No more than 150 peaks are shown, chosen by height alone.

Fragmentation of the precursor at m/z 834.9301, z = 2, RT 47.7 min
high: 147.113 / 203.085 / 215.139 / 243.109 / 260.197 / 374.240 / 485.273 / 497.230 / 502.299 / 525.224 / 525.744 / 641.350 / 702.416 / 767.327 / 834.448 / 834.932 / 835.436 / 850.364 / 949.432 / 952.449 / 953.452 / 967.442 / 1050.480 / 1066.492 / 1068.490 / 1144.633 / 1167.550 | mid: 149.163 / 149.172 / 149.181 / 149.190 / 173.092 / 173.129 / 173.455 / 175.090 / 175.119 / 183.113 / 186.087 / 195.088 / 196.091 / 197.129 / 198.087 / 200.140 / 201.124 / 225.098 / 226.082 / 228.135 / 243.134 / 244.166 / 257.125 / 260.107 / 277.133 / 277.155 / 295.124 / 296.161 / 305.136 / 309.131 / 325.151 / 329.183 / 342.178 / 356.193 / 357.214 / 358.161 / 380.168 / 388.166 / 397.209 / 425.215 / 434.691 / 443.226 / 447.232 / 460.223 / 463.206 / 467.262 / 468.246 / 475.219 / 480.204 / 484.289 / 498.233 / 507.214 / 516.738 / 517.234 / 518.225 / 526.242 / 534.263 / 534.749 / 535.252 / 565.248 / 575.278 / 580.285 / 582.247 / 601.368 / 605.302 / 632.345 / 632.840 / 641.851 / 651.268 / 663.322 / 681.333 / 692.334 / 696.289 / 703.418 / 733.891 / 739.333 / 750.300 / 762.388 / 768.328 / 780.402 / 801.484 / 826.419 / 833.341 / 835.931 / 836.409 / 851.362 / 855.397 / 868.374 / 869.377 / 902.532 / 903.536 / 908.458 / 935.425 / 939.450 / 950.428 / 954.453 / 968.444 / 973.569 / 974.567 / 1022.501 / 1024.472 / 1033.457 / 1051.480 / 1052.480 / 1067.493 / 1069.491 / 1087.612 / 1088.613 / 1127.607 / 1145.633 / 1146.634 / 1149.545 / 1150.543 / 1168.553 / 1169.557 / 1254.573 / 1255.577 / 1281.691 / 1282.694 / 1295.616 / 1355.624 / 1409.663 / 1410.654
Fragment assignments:
147.113 → y_1
260.197 → y_2
374.240 → y_3
502.299 → y_4
601.368 → y_5
702.416 → y_6
801.484 → y_7
902.532 → y_8
973.569 → y_9
1087.612 → y_10
1144.633 → y_11
1281.691 → y_12
641.350 → y_12 2+
733.891 → y_14 2+
203.085 → b_2
260.107 → b_3
388.166 → b_4
525.224 → b_5
582.247 → b_6
696.289 → b_7
767.327 → b_8
868.374 → b_9
434.691 → b_9 2+
967.442 → b_10
1068.490 → b_11
534.749 → b_11 2+
1167.550 → b_12
1295.616 → b_13
1409.663 → b_14
357.214 → y_3-NH3
484.289 → y_4-H2O
485.273 → y_4-NH3
1127.607 → y_11-NH3
632.345 → y_12-H2O 2+
632.840 → y_12-NH3 2+
507.214 → b_5-H2O
750.300 → b_8-NH3
850.364 → b_9-H2O
949.432 → b_10-H2O
475.219 → b_10-H2O 2+
1050.480 → b_11-H2O
525.744 → b_11-H2O 2+
1149.545 → b_12-H2O
575.278 → b_12-H2O 2+
175.090 → a_2
497.230 → a_5
739.333 → a_8
939.450 → a_10
826.419 → precursor-NH3 2+
834.932 → precursor 2+
173.092 → internal AT
173.129 → internal TV-CO
183.113 → internal TV-H2O
186.087 → internal GQ
195.088 → internal HG
200.140 → internal VQ-CO
201.124 → internal TV
228.135 → internal VQ
243.109 → internal QN
257.125 → internal AGQ
309.131 → internal HGN
329.183 → internal TVQ
342.178 → internal VQN
356.193 → internal QNL
380.168 → internal GQHG
443.226 → internal TVQN
498.233 → a_5 isotope
526.242 → b_11-H2O 2+ isotope
535.252 → b_11 2+ isotope
641.851 → y_12 2+ isotope
703.418 → y_6 isotope
768.328 → b_8 isotope
835.436 → precursor 2+ isotope
835.931 → precursor 2+ 2nd isotope
851.362 → b_9-H2O isotope
869.377 → b_9 isotope
903.536 → y_8 isotope
950.428 → b_10-H2O isotope
968.444 → b_10 isotope
974.567 → y_9 isotope
1051.480 → b_11-H2O isotope
1052.480 → b_11-H2O 2nd isotope
1069.491 → b_11 isotope
1088.613 → y_10 isotope
1145.633 → y_11 isotope
1146.634 → y_11 2nd isotope
1150.543 → b_12-H2O isotope
1168.553 → b_12 isotope
1169.557 → b_12 2nd isotope
1282.694 → y_12 isotope
Peptide: MAGQHGNATVTVQNLK (99%)
Modified residues: none; Molecular formula: C69H117N23O23S; Calculated monoisotopic mass: 1667.8413 Da; Matched intensity: 68%; Backbone bonds with an ion: 14 of 15; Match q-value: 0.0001; Protein: Large ribosomal subunit protein uL3 (rplC, Q8RIF5); Species: Fusobacterium nucleatum; Observed mass: 1667.846 Da; Stretches of unproven order: M1-A2
Further peaks fit a co-eluting peptide: ELATSTNPYSASSNAR/2 at m/z 834.89, with y_1 175.119, b_2 243.134, y_4 447.232, y_5 534.263, y_6 605.302, y_7 692.334, y_8 855.397, y_9 952.449, y_10 1066.492, y_12 1254.573, y_13 1355.624

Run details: Sample source (organism): Fusobacterium nucleatum subsp. nucleatum ATCC 23726. Sample details: strain: ATCC 23726; material: cells; genome: NZ_CP028109.1. Cleavage enzyme: trypsin. The instrument in this experiment was Orbitrap Fusion; ions were fragmented by HCD.